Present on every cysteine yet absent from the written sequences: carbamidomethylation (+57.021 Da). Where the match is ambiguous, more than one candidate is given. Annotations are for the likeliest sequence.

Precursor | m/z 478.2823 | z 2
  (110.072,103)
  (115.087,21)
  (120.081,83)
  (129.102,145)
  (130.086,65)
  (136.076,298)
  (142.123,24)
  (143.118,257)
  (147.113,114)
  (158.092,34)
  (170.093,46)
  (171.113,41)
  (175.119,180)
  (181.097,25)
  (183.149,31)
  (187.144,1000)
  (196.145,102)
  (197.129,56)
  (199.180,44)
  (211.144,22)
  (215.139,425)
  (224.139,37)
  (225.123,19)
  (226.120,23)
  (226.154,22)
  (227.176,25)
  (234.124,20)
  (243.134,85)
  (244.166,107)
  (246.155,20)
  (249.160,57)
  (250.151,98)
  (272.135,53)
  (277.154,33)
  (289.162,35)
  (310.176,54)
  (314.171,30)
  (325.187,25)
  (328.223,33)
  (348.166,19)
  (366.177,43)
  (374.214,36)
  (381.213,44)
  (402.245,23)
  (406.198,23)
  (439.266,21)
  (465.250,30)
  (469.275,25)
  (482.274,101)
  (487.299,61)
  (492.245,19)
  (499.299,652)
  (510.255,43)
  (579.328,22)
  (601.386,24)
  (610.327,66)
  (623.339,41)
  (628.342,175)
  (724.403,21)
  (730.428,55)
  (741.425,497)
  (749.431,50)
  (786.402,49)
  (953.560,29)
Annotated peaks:
mz,ion
175.119,y1+ +R
289.162,y2+ +N
402.245,y3+ +L
499.299,y4+ +P
250.151,y4++
628.342,y5+ +E
741.425,y6+ +L
215.139,b2+ +TL
328.223,b3+ +L
158.092,y1-NH3+
272.135,y2-NH3+
482.274,y4-NH3+
610.327,y5-H2O+
724.403,y6-NH3+
197.129,b2-H2O+
187.144,a2+
469.275,precursor-H2O++
183.149,int(PL-CO)
199.180,int(LL-CO)
211.144,int(PL)
225.123,int(LE-H2O)
227.176,int(LL)
243.134,int(LE)
325.187,int(PLN)
Best hit: TLLEPLNR
Probability: 99%
Other contenders: -
Mods: none
Calculated mass: 954.5498 Da
Matched intensity: 61%
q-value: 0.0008
Order taken from the database: T1-L2

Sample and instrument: Species listed for the study: Spodoptera frugiperda and Trichoplusia ni. Sample details: strain: Sf21; material: cells; extract: tryptic peptides, high pH reversed-phase prefractionated; method: MaxQuant Andromeda peak list, HCD FTMS. Protein cleavage by trypsin. Fragment m/z values are singly charged equivalents where a charge could be assigned, and as recorded otherwise.